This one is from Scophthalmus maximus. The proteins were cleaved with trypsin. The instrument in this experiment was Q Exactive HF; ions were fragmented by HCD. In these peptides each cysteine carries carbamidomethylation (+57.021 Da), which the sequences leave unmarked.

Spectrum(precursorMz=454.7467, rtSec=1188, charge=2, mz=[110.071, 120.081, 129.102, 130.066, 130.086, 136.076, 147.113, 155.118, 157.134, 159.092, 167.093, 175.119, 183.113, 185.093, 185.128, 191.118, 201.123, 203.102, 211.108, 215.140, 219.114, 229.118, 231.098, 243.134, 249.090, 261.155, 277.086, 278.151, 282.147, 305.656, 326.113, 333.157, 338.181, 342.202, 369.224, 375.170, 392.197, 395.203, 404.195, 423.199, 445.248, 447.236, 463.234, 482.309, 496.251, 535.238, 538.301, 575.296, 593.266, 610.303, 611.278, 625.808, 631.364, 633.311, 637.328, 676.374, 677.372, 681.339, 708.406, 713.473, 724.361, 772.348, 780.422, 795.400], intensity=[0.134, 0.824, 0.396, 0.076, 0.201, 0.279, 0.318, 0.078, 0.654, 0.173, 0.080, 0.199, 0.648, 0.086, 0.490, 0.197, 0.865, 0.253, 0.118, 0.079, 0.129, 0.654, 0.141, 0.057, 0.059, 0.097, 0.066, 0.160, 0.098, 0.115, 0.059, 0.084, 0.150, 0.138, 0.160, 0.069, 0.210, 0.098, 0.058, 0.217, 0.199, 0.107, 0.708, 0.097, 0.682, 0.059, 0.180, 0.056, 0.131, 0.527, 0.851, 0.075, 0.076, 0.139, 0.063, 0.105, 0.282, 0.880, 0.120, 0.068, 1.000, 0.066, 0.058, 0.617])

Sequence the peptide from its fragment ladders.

Taking the precursor at m/z 454.7467 with its charge of 2+, we get a neutral mass of 907.479 Da.

y ladder as read from the C-terminus, with water plus a proton (19.018) as the base:
y1 175.119: +156.101 = R
y2 338.181: +163.062 = Y
y3 395.203: +57.022 = G
y4 496.251: +101.048 = T
y5 611.278: +115.027 = D
y6 724.361: +113.083 = L/I
y7 795.400: +71.039 = A
Last y -> MH+ (whole peptide): 113.09 = L/I

The peptide matched here is LAIDTGYR; its mass is calculated as 907.476 Da. The mass differences alone cannot distinguish L from I.

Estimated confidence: 0.99
Fragment assignments: 136.08 -> imm(Y), 157.13 -> a2+, 175.12 -> y1+, 185.13 -> b2+, 338.18 -> y2+, 395.20 -> y3+, 496.25 -> y4+, 593.27 -> y5-H2O+, 611.28 -> y5+, 724.36 -> y6+, 795.40 -> y7+
Looks chimeric with: EVAFANMK [z=2] - 147.11 -> y1+, 229.12 -> b2+, 278.15 -> y2+, 392.20 -> y3+, 463.23 -> y4+, 610.30 -> y5+, 681.34 -> y6+